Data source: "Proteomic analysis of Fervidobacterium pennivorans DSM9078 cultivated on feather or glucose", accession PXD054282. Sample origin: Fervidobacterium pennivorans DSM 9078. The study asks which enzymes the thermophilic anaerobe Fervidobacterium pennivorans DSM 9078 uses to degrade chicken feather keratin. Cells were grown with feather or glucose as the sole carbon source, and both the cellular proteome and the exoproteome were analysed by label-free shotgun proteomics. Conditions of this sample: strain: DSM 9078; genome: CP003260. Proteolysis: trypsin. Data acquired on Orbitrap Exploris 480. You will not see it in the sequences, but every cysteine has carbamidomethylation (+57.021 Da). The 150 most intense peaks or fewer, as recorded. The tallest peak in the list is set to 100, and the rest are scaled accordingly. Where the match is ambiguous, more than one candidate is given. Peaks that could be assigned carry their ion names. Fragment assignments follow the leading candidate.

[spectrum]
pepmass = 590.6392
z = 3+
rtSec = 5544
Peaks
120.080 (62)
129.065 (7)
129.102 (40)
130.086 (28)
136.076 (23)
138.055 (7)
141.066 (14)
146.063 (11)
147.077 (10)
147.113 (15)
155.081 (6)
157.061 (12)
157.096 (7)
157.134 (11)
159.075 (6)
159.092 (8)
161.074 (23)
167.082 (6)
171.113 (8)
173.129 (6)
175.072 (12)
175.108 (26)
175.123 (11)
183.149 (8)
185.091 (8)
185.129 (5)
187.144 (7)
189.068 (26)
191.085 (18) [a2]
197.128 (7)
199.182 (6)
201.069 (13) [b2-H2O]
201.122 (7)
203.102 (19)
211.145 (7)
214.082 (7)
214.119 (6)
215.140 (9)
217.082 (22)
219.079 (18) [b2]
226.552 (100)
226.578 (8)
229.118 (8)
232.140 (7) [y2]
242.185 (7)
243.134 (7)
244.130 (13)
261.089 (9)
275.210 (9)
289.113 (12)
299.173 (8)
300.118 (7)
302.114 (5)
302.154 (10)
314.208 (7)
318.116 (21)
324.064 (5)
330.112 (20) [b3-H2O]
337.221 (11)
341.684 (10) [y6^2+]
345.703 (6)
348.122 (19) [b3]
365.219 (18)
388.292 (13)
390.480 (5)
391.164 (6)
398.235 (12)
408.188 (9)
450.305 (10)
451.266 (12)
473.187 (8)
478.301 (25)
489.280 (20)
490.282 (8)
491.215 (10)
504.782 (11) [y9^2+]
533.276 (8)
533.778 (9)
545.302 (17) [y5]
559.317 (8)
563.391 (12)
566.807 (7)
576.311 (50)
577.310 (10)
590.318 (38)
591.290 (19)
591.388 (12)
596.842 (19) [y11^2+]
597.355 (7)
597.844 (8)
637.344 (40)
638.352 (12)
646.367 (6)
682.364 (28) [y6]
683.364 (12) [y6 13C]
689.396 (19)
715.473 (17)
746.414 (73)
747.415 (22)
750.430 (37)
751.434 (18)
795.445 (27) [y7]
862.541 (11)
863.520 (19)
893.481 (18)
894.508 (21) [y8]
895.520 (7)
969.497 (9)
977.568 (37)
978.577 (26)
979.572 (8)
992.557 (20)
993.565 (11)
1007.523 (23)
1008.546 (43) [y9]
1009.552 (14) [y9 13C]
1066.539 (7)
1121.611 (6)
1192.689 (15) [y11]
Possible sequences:
1. MSEMVAINVIHALEGR (near certain, 99%)
Modifications: none; Calculated monoisotopic mass: 1768.8964 Da; Matched intensity: 17%; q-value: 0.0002; Source protein: Lactate dehydrogenase-like oxidoreductase (Ferpe_0663, H9UB98); Position in protein: 300-315; Precursor neutral mass: 1768.896 Da; Order not fixed by the main ion series: M1-S2, M4-V5, A6-I7, A12-E14, G15-R16